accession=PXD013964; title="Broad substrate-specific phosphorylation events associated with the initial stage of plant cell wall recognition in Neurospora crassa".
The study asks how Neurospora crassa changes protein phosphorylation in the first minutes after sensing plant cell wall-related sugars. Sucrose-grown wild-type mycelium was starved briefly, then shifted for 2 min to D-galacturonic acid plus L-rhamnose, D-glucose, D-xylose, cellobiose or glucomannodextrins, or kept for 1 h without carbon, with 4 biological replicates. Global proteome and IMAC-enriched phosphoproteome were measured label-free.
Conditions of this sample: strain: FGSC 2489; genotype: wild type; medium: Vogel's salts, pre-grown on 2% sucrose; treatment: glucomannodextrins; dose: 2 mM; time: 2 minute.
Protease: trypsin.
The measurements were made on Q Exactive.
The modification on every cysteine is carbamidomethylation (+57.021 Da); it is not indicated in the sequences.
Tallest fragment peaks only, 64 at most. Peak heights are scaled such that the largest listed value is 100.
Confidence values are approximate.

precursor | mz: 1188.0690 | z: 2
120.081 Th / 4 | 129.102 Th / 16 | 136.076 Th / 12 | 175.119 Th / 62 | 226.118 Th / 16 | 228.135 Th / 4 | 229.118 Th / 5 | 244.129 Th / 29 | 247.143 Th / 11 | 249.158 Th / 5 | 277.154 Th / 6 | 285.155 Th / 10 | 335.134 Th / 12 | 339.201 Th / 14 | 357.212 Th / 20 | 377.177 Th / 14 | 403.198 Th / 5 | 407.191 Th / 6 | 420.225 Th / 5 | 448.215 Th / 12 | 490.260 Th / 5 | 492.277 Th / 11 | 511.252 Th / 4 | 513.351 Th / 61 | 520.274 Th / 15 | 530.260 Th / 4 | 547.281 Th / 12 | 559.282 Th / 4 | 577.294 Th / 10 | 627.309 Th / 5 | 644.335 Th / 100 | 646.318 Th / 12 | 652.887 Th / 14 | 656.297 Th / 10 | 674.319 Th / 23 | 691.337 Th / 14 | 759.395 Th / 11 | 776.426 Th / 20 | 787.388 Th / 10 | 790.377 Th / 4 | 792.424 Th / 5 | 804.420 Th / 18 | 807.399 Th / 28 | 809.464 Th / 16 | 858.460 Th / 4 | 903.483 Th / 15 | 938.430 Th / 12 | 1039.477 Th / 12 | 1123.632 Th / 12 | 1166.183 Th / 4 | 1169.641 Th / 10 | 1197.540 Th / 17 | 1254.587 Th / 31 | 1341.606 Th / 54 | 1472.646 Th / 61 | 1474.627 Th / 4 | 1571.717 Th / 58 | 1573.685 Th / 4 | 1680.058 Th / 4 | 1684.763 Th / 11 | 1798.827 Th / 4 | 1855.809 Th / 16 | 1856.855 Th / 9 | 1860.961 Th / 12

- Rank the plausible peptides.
  1. KDLYGNIVMSGGTTMYPGLSDR, 0.99

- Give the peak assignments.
  Y immonium: 136.076
y1: 175.119
b2-H2O: 226.118
NI internal: 228.135
DL internal: 229.118
b2: 244.129
LY-CO internal: 249.158
LY internal: 277.154
GNI internal: 285.155
YGN internal: 335.134
b3-H2O: 339.201
b3: 357.212
y3: 377.177
LYGN internal: 448.215
y4: 490.260
a4: 492.277
b4: 520.274
y5-NH3: 530.260
y5: 547.281
b5-H2O: 559.282
b5: 577.294
y6-NH3: 627.309
y6: 644.335
b6-NH3: 674.319
b6: 691.337
a7: 776.426
b7-NH3: 787.388
y7-NH3: 790.377
b7: 804.420
y7: 807.399
b8: 903.483
y8: 938.430
y9: 1039.477
y11: 1197.540
y12: 1254.587
y13: 1341.606
y14: 1472.646
y15: 1571.717
y17: 1798.827

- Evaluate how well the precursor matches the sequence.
  The calculated value is m/z 1188.0721, and the resulting error is -2.6 ppm.

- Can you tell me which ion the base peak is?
  m/z 644.335 is labelled y6, which refers to the last 6 residues (PGLSDR), charge 1+.